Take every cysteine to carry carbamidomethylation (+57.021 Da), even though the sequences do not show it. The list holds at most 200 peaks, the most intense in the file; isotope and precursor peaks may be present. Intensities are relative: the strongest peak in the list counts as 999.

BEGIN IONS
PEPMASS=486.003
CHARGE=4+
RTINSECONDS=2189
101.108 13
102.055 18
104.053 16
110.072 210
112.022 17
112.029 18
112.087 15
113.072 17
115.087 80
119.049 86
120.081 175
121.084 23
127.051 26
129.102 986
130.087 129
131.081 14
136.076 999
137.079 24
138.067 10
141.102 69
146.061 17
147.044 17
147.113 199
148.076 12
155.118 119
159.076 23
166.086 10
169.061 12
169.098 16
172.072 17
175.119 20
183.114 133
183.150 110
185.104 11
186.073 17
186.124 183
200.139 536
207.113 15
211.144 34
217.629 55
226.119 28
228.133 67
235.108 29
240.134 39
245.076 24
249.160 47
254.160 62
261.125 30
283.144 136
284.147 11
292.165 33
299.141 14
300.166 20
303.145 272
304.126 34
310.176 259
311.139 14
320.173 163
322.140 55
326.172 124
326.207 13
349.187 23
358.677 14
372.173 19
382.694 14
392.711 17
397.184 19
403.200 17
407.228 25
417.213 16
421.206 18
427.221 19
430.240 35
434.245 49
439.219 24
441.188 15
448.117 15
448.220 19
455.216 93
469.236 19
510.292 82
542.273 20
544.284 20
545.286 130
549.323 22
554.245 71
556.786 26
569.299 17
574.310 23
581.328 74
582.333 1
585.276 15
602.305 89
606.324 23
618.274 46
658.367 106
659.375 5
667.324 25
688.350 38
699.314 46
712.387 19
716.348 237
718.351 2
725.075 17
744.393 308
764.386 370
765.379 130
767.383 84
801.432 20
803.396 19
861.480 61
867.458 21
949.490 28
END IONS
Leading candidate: YRPQGNIYGKPIDEYK - 99%
Modifications: none; Molecular formula: C89H133N23O26; Theoretical neutral mass: 1939.9792 Da; Backbone bonds with an ion: 12 of 15; From protein: Urocanate hydratase (hutU, S5ZXF6); Residues: 82-97; Precursor neutral mass: 1939.983 Da
Ion assignments: 101.108: Imm-K, 102.055: Imm-E, 112.087: Imm-R-NH3, 129.102: y1-H2O, 130.087: y1-NH3, 136.076: Imm-Y, 137.079: Imm-Y iso1, 147.113: y1, 292.165: y2-H2O, 303.145: b2-NH3, 310.176: y2, 320.173: b2, 326.172: int(PID), 349.187: int(YGK), 358.677: b6++, 382.694: y6++, 397.184: int(PQGN), 421.206: y3-H2O, 439.219: y3, 448.220: int(GNIY), 455.216: int(PIDE), 545.286: b4, 554.245: y4, 556.786: y9++, 574.310: a5, 585.276: b5-NH3, 602.305: b5, 618.274: int(PIDEY), 667.324: y5, 688.350: a6, 699.314: b6-NH3, 716.348: b6, 764.386: y6, 949.490: y8

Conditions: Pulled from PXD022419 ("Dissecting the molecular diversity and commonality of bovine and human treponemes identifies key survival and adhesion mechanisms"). The sample: organism: Treponema pedis; material: cell pellet. The proteins underwent trypsin digestion. The mass spectrometer was Q Exactive.